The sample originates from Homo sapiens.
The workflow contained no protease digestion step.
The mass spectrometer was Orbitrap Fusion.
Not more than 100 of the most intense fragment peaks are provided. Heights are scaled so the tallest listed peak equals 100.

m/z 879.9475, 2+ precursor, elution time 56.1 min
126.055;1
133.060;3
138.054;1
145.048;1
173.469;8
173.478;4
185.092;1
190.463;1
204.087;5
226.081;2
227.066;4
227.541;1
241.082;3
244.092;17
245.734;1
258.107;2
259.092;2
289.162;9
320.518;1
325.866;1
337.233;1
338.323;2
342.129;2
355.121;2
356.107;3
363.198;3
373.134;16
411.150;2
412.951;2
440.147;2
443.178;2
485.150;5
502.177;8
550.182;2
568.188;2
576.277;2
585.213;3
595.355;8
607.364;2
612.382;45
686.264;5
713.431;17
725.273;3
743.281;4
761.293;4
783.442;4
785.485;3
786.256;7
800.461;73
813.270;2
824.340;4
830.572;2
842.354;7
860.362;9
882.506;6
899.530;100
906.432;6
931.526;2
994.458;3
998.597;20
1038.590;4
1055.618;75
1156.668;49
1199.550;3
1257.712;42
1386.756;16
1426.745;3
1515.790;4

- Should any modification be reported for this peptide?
  No, there is none to report.

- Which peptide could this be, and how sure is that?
  DQEETTGVVSTPLIRN (very strong)

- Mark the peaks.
  y8 (899.530), y10 (1055.618), y7 (800.461), y11 (1156.668), y5 (612.382), y12 (1257.712), y9 (998.597), y6 (713.431), b2 (244.092), y13 (1386.756), b3 (373.134), b8 (860.362), y2 (289.162), b4 (502.177), y5-17 (595.355), b8-18 (842.354), y8-17 (882.506), b4-17 (485.150), b6-18 (686.264), y14 (1515.790), b7-18 (743.281), y7-17 (783.442), y10-17 (1038.590), b7 (761.293), b2-17 (227.066), b3-17 (356.107), y1 (133.060), internal EE-18 (241.082), b5-18 (585.213), b2-18 (226.081), internal QE (258.107), b3-18 (355.121), internal EE (259.092)

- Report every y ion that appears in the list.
  y1, y2, y5, y6, y7, y8, y9, y10, y11, y12, y13 and y14.